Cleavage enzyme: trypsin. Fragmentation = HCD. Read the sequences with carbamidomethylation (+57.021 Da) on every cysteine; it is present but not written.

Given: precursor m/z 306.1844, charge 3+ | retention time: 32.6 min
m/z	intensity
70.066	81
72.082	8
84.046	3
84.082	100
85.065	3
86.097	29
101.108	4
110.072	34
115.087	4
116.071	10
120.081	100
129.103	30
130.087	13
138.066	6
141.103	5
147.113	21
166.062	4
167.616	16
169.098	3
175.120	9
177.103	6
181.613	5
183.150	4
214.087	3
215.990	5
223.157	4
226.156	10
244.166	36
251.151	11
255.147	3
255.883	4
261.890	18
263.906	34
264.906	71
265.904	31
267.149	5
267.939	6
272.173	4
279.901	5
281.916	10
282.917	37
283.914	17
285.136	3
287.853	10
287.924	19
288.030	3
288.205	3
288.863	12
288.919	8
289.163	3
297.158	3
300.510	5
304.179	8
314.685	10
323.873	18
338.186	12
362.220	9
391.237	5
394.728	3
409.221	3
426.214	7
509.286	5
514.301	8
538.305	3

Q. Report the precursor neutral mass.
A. A neutral mass of 915.531 Da follows from (m/z − 1.00728) × 3.

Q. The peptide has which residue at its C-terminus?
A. K, that is, lysine.

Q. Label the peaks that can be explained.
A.
* 147.113 = y1
* 244.166 = y2
* 391.237 = y3
* 538.305 = y4
* 338.186 = y5^2+
* 394.728 = y6^2+
* 129.103 = y1-H2O
* 130.087 = y1-NH3
* 226.156 = y2-H2O
* 362.220 = b3-NH3
* 181.613 = b3-NH3^2+
* 509.286 = b4-NH3
* 255.147 = b4-NH3^2+
* 101.108 = a1
* 300.510 = precursor-NH3^3+
* 70.066 = immonium P
* 84.082 = immonium K-NH3
* 86.097 = immonium L/I
* 110.072 = immonium H
* 120.081 = immonium F

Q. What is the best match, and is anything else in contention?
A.
#1 KLHFFPK, 0.99